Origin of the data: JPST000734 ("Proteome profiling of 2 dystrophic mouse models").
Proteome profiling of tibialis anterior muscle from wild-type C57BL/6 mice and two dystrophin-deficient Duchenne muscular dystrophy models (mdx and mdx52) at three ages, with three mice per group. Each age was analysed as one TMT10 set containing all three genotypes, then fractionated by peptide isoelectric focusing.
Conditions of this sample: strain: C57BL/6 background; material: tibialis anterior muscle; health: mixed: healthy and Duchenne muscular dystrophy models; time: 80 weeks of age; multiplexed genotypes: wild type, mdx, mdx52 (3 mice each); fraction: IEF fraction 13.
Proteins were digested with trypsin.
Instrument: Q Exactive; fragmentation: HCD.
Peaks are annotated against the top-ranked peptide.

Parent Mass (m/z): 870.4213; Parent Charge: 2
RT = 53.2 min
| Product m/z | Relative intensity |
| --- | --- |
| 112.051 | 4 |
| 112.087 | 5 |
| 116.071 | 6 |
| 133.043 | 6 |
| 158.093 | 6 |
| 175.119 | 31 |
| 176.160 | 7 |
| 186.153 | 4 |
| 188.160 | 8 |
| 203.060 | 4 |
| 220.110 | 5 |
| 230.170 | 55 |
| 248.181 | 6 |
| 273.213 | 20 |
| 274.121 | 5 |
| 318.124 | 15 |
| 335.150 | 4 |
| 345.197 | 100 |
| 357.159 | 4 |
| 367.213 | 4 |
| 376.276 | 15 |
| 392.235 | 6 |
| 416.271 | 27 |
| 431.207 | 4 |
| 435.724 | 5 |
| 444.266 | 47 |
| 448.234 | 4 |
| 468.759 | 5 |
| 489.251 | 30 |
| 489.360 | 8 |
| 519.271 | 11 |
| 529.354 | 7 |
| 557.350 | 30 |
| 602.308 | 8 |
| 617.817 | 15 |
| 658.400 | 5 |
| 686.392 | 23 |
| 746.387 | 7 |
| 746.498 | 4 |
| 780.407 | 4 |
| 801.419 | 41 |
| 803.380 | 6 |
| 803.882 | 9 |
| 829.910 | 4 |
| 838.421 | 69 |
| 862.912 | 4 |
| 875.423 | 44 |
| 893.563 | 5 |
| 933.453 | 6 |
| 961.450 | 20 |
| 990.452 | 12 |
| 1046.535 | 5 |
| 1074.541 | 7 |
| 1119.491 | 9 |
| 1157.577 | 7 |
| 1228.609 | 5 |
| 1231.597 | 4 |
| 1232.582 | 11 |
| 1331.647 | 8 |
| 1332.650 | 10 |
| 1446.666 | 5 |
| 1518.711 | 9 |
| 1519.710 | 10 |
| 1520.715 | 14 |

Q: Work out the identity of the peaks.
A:
ion	m/z
y1	175.119
y2	335.150
y3	448.234
y4	519.271
b1	345.197
b2	444.266
b3	557.350
b4	686.392
b5	801.419
b6	961.450
b7	1074.541
y1-NH3	158.093
y2-NH3	318.124
y3-NH3	431.207
y5-CH4SO	602.308
y7-CH4SO	875.423
y8-CH4SO	990.452
y9-CH4SO	1119.491
y10-CH4SO	1232.582
y11-CH4SO	1331.647
b8-CH4SO	1157.577
b9-CH4SO	1228.609
a2	416.271
a3	529.354
a4	658.400
a6	933.453
a7	1046.535
prec-CH4SO++	838.421
internal C[Carbamidomethyl]L	274.121
R-NH3 immonium	112.087
C(cam) immonium	133.043
cleaved tag	230.170
y11-CH4SO iso1	1332.650

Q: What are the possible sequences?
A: [TMT6plex]-DVIEDC[Carbamidomethyl]LM[Oxidation]ALC[Carbamidomethyl]R
Estimated confidence: firm

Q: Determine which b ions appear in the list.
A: b1, b2, b3, b4, b5, b6 and b7.

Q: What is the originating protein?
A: Ryanodine receptor 1 (Ryr1, E9PZQ0), residues 2602 to 2613.